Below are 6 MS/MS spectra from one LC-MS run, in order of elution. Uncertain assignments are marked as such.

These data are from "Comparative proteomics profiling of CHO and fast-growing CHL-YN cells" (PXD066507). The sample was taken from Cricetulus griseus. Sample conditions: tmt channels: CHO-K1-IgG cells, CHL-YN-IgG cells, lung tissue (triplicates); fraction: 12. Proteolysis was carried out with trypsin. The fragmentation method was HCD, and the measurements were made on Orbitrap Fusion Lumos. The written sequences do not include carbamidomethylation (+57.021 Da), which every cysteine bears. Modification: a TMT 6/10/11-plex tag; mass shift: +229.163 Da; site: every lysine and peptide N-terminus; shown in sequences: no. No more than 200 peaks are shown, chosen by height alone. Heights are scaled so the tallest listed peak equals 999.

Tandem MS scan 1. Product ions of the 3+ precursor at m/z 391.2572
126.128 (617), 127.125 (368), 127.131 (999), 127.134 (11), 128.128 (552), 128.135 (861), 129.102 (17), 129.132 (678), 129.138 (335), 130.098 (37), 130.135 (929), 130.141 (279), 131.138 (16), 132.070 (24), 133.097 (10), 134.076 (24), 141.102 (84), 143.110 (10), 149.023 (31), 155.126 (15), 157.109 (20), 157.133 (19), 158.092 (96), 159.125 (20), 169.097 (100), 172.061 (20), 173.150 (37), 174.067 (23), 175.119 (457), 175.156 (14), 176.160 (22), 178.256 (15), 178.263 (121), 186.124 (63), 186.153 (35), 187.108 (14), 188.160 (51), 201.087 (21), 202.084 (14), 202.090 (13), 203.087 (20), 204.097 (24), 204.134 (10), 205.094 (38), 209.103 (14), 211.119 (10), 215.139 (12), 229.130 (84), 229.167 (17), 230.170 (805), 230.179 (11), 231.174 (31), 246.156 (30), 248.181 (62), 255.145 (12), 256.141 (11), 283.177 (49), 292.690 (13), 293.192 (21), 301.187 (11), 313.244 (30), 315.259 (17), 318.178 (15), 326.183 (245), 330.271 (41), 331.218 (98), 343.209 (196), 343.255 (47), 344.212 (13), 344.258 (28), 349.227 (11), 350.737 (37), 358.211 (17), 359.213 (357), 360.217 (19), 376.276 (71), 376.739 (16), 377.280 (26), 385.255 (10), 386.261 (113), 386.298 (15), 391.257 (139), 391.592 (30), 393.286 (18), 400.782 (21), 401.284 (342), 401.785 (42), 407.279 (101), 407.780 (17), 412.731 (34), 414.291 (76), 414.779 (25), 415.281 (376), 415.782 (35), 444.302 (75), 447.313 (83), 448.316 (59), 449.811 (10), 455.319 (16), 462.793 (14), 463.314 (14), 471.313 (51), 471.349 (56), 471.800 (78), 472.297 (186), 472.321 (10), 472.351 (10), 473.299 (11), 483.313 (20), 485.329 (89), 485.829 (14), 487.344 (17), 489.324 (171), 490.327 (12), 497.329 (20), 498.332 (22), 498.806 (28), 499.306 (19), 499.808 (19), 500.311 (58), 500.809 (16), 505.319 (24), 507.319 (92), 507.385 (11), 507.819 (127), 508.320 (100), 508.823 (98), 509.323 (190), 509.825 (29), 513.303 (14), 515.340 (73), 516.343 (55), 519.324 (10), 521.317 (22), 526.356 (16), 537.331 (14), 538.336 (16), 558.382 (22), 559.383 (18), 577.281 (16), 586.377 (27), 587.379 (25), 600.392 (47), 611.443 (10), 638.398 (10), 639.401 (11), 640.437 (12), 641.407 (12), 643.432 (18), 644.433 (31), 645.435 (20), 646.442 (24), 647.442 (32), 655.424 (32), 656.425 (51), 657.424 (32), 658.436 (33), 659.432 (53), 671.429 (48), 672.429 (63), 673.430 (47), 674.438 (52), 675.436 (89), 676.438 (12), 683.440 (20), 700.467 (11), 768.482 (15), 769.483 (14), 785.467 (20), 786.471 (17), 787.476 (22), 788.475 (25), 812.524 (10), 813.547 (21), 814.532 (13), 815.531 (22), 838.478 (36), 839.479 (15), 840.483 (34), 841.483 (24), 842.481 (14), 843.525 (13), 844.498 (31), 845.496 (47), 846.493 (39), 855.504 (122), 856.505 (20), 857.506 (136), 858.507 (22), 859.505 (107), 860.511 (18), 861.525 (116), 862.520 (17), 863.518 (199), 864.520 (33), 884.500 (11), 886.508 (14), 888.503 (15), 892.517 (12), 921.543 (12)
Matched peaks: none
Candidate: no reliable match

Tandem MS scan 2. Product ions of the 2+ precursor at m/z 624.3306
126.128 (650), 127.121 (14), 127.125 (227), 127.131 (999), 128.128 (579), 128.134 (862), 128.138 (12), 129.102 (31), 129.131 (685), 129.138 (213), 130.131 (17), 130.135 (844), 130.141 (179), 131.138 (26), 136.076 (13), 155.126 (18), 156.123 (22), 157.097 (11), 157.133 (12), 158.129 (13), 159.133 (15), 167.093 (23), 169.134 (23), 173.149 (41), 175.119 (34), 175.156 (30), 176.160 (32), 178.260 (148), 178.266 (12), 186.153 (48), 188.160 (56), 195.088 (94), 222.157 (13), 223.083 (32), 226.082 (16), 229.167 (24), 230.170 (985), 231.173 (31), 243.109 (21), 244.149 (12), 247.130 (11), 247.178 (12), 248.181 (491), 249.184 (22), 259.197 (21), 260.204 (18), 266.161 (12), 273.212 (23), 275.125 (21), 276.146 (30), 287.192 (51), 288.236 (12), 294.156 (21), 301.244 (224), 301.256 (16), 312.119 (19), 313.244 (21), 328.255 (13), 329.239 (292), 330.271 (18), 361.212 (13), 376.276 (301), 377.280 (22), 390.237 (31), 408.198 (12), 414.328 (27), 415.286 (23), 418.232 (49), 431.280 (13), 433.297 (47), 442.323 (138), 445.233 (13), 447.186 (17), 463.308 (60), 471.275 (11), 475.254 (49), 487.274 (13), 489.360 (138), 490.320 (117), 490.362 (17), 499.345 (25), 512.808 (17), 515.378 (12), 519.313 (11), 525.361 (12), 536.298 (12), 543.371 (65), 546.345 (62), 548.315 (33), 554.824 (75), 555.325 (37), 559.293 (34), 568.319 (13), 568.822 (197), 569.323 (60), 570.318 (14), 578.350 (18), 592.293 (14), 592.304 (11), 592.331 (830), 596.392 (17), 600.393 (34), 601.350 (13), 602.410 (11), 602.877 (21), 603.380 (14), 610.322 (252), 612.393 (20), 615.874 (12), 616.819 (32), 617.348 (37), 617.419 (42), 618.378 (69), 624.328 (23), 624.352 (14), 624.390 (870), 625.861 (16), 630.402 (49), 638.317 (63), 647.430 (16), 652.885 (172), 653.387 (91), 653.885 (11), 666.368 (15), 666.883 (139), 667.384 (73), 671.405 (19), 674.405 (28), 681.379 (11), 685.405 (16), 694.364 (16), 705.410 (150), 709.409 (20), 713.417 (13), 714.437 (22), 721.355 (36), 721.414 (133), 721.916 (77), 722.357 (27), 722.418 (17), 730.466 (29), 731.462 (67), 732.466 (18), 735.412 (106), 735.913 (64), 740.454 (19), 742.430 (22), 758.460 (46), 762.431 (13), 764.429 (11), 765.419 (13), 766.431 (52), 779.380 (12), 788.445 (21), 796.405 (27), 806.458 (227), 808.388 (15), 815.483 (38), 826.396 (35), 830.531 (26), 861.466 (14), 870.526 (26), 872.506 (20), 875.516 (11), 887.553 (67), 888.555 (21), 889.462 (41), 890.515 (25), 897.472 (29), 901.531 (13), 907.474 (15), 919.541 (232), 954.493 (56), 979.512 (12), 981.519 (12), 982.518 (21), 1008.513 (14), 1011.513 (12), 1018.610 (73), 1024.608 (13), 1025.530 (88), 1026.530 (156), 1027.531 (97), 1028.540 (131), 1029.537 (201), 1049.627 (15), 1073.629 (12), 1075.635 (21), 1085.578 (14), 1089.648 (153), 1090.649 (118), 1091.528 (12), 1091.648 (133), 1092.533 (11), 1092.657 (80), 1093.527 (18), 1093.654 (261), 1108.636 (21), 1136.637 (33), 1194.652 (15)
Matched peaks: {"127.13": "tag reporter", "230.17": "intact tag", "128.13": "tag reporter", "130.14": "tag reporter", "592.33": "y3-H2O", "129.13": "tag reporter", "126.13": "tag reporter", "128.13": "tag reporter", "376.28": "y1", "610.32": "a4", "127.13": "tag reporter", "129.14": "tag reporter", "130.14": "tag reporter", "638.32": "b4", "546.35": "y3-CH4SO", "463.31": "y2", "766.43": "y5-CH4SO", "287.19": "b1", "418.23": "b2", "475.25": "b3", "721.36": "b5-CH4SO", "390.24": "a2", "231.17": "intact tag iso1", "897.47": "y6-CH4SO", "722.36": "b5-CH4SO iso1", "131.14": "tag reporter", "624.33": "prec++", "377.28": "y1 iso1", "259.20": "a1", "709.41": "y4-CH4SO", "130.13": "tag reporter", "808.39": "b6-CH4SO", "127.12": "tag reporter", "136.08": "immonium Y", "128.14": "tag reporter"}
Candidate: GMGYM[Oxidation]SK - 70%

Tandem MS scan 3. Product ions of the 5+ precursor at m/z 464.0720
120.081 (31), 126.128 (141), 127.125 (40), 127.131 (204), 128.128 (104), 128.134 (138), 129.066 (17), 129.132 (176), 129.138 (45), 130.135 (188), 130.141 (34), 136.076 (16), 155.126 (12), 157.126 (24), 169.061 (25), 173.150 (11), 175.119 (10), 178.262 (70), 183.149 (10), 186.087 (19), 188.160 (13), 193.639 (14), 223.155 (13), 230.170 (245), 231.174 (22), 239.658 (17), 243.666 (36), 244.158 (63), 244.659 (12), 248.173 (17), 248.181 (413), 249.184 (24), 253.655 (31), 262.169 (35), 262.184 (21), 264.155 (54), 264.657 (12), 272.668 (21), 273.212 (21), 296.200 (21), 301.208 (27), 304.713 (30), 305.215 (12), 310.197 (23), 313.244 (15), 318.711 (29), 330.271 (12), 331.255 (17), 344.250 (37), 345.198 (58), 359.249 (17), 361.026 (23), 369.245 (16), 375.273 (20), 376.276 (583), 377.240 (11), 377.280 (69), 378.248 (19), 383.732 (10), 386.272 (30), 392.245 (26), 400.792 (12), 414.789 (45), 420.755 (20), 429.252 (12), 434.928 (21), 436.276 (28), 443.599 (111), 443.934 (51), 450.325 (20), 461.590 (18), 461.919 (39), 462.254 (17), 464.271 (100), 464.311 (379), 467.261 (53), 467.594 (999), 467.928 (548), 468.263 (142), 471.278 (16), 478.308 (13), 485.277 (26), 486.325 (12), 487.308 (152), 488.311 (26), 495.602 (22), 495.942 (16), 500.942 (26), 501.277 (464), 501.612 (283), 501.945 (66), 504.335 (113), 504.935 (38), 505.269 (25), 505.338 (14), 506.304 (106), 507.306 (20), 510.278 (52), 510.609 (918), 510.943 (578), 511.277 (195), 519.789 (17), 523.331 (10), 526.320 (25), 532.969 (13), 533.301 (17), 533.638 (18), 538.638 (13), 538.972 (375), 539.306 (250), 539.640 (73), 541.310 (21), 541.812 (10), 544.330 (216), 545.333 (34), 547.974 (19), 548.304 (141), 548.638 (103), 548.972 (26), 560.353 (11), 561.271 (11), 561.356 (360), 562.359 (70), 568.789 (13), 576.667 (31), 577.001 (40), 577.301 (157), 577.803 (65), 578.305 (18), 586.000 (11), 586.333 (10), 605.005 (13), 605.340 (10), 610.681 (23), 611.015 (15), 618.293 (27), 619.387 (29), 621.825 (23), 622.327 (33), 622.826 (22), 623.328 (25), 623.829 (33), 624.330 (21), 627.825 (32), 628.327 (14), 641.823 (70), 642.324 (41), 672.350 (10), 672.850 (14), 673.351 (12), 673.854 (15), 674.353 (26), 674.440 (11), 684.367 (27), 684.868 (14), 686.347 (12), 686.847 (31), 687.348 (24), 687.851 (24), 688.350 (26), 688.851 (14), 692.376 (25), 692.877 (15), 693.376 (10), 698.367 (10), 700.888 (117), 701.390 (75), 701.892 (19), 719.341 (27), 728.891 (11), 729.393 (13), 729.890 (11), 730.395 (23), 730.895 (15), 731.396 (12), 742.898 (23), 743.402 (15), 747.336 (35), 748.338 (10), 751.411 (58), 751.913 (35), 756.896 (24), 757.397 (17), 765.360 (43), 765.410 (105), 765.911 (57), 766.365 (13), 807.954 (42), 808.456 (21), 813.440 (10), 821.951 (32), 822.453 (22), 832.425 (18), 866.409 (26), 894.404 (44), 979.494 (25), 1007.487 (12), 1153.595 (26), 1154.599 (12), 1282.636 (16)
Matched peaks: none
Candidate: no confident match

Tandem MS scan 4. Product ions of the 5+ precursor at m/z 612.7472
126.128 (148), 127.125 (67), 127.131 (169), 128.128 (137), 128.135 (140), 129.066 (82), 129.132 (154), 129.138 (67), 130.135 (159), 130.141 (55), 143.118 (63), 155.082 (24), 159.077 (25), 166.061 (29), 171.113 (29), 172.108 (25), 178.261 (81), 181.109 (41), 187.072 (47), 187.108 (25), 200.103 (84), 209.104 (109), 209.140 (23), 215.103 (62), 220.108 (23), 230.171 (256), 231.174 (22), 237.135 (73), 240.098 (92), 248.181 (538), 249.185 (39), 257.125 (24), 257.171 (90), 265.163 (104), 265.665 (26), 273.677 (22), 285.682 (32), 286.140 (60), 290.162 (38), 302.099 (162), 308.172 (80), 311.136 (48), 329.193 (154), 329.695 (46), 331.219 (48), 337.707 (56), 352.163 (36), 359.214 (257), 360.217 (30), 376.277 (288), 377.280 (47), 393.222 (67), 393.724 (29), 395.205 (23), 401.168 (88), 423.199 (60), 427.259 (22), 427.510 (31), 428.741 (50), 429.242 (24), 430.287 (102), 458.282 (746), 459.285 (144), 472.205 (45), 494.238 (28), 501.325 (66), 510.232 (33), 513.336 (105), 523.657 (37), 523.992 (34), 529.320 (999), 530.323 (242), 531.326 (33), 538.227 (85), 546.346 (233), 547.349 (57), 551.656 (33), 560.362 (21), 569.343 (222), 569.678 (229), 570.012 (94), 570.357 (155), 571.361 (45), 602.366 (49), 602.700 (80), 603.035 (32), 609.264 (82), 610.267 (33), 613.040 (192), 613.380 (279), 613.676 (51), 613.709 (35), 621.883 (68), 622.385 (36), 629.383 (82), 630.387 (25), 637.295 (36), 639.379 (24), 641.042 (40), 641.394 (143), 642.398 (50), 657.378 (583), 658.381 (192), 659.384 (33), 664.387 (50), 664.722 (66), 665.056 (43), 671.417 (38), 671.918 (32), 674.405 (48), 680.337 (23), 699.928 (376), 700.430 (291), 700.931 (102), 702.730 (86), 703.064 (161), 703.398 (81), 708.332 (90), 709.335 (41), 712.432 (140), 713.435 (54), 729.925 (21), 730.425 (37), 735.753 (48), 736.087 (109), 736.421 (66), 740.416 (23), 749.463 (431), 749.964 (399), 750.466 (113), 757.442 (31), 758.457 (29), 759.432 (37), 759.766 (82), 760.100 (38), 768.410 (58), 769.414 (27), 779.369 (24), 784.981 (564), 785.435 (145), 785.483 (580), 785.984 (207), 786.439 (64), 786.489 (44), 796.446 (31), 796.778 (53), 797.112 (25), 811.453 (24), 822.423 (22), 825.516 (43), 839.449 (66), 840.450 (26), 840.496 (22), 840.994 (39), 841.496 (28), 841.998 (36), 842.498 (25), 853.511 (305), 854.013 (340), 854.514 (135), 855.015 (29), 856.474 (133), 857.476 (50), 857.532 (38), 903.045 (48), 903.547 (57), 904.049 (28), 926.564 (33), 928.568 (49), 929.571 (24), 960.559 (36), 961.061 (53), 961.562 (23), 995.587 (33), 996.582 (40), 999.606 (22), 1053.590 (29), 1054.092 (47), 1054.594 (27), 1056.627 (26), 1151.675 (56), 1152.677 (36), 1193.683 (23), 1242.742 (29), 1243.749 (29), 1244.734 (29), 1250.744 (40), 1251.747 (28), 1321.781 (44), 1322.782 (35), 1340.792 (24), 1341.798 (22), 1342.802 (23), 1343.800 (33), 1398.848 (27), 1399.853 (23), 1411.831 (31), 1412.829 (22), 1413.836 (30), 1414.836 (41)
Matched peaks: none
Candidate: no confident match

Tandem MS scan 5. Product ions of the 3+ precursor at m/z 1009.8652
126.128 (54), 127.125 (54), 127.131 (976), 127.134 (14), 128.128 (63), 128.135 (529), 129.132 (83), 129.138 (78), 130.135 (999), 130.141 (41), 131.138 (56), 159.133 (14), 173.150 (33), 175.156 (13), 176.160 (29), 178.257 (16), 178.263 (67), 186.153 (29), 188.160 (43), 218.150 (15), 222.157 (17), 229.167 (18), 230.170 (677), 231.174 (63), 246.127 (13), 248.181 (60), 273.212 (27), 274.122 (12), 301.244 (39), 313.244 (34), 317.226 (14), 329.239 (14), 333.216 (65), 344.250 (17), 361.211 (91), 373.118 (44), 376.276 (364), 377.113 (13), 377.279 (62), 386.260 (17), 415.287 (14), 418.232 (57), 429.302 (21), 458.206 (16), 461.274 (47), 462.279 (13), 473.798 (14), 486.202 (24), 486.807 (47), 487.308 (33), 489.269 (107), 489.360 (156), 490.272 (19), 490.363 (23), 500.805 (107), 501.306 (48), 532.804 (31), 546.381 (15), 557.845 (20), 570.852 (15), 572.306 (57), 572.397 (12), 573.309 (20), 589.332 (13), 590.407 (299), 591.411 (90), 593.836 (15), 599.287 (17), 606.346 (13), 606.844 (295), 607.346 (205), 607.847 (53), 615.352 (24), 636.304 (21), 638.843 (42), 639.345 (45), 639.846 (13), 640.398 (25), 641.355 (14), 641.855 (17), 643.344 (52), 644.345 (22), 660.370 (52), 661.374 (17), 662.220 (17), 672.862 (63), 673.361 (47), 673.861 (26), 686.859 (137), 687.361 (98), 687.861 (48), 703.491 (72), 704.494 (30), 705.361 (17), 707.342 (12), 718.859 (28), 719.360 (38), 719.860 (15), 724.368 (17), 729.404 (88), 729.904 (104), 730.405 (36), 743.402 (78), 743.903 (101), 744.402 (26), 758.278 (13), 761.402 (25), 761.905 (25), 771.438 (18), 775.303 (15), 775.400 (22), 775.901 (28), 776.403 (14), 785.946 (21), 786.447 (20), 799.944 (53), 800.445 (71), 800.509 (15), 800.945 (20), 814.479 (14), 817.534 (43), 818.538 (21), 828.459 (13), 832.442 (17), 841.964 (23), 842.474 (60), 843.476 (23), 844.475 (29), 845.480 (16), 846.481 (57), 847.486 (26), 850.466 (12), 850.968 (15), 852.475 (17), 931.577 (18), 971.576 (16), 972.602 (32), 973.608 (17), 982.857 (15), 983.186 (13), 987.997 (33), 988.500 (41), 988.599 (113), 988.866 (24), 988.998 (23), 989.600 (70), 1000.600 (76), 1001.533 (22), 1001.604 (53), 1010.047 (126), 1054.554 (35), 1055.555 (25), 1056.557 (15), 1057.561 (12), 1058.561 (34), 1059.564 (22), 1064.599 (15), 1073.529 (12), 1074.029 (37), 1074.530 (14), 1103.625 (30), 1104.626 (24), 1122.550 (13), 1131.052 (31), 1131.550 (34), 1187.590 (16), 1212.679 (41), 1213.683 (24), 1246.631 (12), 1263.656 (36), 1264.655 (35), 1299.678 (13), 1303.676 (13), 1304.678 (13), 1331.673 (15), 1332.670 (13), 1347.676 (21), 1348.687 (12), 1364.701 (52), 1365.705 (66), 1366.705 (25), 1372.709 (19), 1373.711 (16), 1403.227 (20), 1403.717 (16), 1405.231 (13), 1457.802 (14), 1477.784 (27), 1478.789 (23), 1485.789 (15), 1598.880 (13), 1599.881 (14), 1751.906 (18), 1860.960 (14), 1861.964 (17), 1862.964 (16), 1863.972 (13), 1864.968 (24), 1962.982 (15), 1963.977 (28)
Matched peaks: none
Candidate: unknown

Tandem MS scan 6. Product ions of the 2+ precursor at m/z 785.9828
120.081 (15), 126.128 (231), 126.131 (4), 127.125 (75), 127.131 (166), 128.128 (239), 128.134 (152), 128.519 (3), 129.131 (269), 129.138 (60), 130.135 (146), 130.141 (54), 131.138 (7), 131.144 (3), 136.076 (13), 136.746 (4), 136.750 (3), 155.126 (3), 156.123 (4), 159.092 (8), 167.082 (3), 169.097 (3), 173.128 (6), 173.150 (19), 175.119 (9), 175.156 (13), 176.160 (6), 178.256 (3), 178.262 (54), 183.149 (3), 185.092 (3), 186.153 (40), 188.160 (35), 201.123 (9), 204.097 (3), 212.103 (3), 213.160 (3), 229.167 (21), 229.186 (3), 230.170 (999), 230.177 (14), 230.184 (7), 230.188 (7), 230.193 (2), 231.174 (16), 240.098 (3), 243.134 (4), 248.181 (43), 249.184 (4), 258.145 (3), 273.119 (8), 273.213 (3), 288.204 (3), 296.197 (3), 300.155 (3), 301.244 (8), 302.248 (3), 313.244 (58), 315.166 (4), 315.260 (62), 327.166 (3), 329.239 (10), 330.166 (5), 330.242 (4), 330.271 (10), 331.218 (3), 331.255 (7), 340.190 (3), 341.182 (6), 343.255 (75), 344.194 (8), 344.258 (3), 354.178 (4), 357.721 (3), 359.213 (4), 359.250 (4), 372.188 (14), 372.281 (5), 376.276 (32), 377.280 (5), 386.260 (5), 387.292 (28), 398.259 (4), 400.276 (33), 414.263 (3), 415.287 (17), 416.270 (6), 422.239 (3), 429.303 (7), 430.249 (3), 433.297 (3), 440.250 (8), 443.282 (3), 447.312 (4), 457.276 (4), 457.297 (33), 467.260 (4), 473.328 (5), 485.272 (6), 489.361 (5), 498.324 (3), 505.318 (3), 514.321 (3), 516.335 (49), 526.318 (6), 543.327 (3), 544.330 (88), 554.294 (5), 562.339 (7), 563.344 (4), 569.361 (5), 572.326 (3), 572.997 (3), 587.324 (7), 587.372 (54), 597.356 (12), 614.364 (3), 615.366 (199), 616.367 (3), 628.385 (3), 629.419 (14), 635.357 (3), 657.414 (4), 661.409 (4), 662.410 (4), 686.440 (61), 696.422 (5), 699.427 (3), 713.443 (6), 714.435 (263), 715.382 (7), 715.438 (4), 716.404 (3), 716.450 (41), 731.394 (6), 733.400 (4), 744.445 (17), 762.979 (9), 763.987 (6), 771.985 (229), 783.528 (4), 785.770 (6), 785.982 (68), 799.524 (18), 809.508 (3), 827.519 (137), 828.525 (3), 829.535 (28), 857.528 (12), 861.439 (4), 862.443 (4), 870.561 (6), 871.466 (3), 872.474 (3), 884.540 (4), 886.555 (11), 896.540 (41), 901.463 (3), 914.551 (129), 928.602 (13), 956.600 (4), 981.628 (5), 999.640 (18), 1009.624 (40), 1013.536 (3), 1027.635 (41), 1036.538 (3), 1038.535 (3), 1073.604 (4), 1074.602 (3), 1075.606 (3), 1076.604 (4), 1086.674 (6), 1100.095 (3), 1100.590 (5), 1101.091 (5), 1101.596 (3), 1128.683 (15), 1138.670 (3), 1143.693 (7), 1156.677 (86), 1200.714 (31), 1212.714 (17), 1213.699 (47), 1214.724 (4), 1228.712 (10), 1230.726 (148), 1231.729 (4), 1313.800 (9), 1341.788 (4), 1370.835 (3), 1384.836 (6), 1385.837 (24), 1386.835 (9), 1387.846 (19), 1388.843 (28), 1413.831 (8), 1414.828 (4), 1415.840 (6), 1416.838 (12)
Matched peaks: none
Candidate: no confident match